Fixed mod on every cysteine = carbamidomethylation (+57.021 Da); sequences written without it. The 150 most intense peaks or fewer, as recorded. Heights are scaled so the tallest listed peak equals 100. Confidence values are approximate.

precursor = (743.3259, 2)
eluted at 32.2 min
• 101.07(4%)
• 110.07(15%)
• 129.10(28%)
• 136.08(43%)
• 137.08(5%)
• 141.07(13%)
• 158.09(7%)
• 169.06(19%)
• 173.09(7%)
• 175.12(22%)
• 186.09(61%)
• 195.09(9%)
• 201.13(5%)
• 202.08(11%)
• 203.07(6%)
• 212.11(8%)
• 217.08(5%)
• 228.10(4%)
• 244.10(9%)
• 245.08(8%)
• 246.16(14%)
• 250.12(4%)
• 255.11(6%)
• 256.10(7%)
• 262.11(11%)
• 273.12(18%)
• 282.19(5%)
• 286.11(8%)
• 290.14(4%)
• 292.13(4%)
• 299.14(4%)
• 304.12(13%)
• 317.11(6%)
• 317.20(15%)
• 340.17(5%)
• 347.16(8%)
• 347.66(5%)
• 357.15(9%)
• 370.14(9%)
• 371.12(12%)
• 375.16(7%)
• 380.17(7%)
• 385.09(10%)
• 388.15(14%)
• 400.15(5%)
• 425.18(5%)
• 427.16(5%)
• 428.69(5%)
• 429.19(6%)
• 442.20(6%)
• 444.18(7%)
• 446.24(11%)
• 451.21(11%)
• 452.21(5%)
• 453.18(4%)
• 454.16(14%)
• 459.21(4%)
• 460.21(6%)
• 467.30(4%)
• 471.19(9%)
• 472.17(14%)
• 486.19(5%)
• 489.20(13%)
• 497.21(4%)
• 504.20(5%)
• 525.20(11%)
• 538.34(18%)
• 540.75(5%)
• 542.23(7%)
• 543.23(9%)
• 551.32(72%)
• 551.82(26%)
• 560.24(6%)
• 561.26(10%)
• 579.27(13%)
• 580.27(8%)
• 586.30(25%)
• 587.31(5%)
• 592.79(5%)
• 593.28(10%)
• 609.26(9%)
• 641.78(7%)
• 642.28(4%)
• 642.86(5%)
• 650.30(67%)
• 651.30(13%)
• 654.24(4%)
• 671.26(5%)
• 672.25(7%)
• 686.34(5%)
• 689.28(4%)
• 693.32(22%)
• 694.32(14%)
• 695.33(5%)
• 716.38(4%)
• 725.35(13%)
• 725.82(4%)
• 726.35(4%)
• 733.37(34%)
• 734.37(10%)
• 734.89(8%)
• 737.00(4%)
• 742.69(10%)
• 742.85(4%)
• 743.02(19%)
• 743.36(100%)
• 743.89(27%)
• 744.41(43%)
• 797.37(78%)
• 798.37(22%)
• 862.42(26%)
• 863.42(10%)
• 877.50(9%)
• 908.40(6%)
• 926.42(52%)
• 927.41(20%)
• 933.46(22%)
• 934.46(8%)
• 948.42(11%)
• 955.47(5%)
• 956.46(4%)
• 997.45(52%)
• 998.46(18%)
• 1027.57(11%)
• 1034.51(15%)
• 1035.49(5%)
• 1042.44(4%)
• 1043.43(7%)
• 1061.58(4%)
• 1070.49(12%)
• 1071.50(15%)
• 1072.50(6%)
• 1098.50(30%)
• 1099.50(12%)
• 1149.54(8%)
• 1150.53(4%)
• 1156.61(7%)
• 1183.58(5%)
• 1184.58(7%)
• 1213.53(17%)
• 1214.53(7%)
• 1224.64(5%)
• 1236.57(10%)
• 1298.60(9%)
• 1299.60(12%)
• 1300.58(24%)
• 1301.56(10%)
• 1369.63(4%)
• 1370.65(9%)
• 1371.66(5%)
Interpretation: ANSDTAEFGM[Oxidation]EAAR
Probability correct: 99%
Elemental formula: C59H92N18O25S; Theoretical neutral mass: 1484.6202 Da; Mass error: +11.5 ppm; Intensity explained: 47%; Backbone bonds with an ion: 12 of 13; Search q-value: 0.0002; Measured neutral mass: 1484.637 Da
Identified fragments: y_7+ (797.37) | y_6+ (650.30) | b_2+ (186.09) | y_9+ (997.45) | y_8+ (926.42) | y_7-CH4SO+ (733.37) | y_10+ (1098.50) | y_8-CH4SO+ (862.42) | y_6-CH4SO+ (586.30) | y_12+ (1300.58) | y_9-CH4SO+ (933.46) | y_7+ isotope (798.37) | y_1+ (175.12) | b_2-NH3+ (169.06) | y_9+ isotope (998.46) | b_3+ (273.12) | y_11+ (1213.53) | y_3+ (317.20) | y_10-CH4SO+ (1034.51) | y_2+ (246.16) | b_5-NH3+ (472.17) | b_4+ (388.15) | y_6+ isotope (651.30) | int(SDT) (304.12) | b_5+ (489.20) | b_4-NH3+ (371.12) | y_10+ isotope (1099.50) | y_4+ (446.24) | int(NS) (202.08) | y_5+ (593.28) | y_12-CH4SO+ (1236.57) | y_8-CH4SO+ isotope (863.42) | b_4-H2O+ (370.14) | b_5-H2O+ (471.19) | int(SDT-H2O) (286.11) | y_9-CH4SO+ isotope (934.46) | y_11-CH4SO+ (1149.54) | int(TA) (173.09) | y_12-H2O++ (641.78) | b_3-NH3+ (256.10) | b_6-H2O+ (542.23) | b_7-NH3+ (672.25) | a_2+ (158.09) | y_11+ isotope (1214.53) | b_6+ (560.24) | b_3-H2O+ (255.11) | int(NSD) (317.11) | int(SD) (203.07) | int(DT) (217.08) | y_6-CH4SO+ isotope (587.31) | y_10-H2O++ (540.75) | b_7+ (689.28) | y_12-H2O++ isotope (642.28)

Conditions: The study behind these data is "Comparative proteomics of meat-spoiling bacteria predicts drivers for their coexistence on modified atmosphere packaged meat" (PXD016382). Peptides were generated by digestion with trypsin. Instrument used: Q Exactive HF-X. Fragmentation used: HCD.